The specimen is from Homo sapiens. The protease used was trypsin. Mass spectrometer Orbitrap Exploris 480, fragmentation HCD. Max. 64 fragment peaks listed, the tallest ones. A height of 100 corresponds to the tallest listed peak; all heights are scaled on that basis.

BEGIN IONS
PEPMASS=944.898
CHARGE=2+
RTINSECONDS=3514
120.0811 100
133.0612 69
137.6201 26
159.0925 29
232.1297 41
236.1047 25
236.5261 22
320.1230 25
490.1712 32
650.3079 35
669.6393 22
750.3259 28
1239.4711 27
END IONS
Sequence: FDGMWIDMNEPSSFVN (very likely, 90%)
Mods: none; Chemical formula: C84H117N19O27S2; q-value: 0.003; Species: Homo sapiens; Termini: one end was not made by the enzyme; Order taken from the database: F1-G3, M4-I6, D7-E10, P11-F14
Annotation:
120.0811: imm. F
133.0612: y1
232.1297: y2
650.3079: y6
490.1712: int(DGMW)
159.0925: imm. W
750.3259: b6
1239.4711: b10
320.1230: b3